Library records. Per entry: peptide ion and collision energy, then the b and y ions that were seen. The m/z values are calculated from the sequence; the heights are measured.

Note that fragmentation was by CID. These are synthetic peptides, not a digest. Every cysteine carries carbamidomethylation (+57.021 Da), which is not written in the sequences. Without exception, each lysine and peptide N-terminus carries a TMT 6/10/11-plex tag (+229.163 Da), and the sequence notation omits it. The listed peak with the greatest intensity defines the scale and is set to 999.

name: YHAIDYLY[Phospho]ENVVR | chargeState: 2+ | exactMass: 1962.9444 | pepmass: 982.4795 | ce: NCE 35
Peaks
  829.44;999 [b5]
  1135.52;929 [y8]
  1250.55;320 [y9]
  601.33;280 [b3]
  714.41;240 [b4]
  530.29;220 [b2]
  1434.67;200 [y11]
  393.23;190 [b1]
  1363.63;190 [y10]
  1571.73;190 [y12]
  859.37;150 [y6]
  972.46;150 [y7]
  487.30;140 [y4]
  796.36;120 [b10^2]
  895.42;120 [b12^2]
  1789.84;120 [b12]
  1105.59;110 [b7]
  786.37;90 [y12^2]
  992.50;80 [b6]
  845.89;70 [b11^2]
  1477.66;70 [b9]
  739.33;60 [b9^2]
  1348.62;50 [b8]
  1690.77;50 [b11]
  616.34;40 [y5]
  674.81;40 [b8^2]
  430.19;30 [y6^2]
  496.76;30 [b6^2]
  1591.70;30 [b10]
  373.26;20 [y3]
  486.73;20 [y7^2]
  553.30;20 [b7^2]
  625.78;10 [y9^2]
  682.32;10 [y10^2]

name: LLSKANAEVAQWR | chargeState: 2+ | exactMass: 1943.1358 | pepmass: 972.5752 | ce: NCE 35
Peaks
  792.48;999 [b11^2]
  659.36;729 [y5]
  1285.79;699 [b8]
  801.45;589 [y12^2]
  900.63;549 [b4]
  1044.52;539 [y9]
  643.40;480 [b8^2]
  728.45;460 [b10^2]
  692.93;430 [b9^2]
  1488.81;420 [y11]
  1601.90;360 [y12]
  885.52;320 [b12^2]
  1085.71;290 [b6]
  1384.86;290 [b9]
  859.44;270 [y7]
  343.25;260 [b1]
  456.34;260 [b2]
  560.29;230 [y4]
  1770.03;220 [b12]
  744.91;210 [y11^2]
  1455.89;200 [b10]
  1583.95;200 [b11]
  788.40;190 [y6]
  1156.75;190 [b7]
  1401.78;190 [y10]
  543.37;160 [b3]
  701.39;120 [y10^2]
  489.26;80 [y3]
  361.20;70 [y2]
  578.88;50 [b7^2]
  487.25;40 [y8^2]

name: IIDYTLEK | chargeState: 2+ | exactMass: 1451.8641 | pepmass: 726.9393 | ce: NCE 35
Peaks
  571.37;999 [b3]
  882.51;841 [y5]
  505.32;394 [y2]
  719.45;368 [y4]
  1110.62;368 [y7]
  343.25;289 [b1]
  618.40;263 [y3]
  997.54;263 [y6]
  376.28;237 [y1]
  456.34;158 [b2]
  1077.60;158 [b7]
  835.48;105 [b5]
  948.56;79 [b6]
  555.82;53 [y7^2]
  734.43;53 [b4]
  499.27;26 [y6^2]

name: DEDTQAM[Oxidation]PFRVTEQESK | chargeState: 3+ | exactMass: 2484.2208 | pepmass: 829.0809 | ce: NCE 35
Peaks
  589.27;999 [b3]
  948.99;799 [y14^2]
  950.50;400 [y6]
  1133.50;400 [b8]
  463.31;200 [y2]
  720.41;200 [y4]
  883.42;200 [b13^2]
  1011.97;200 [b15^2]

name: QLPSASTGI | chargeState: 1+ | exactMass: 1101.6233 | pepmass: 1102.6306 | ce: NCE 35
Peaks
  471.31;999 [b2]
  726.43;589 [b5]
  914.51;490 [b7]
  813.47;480 [b6]
  358.23;430 [b1]
  971.54;420 [b8]
  632.33;330 [y7]
  745.41;310 [y8]
  655.40;220 [b4]
  568.37;30 [b3]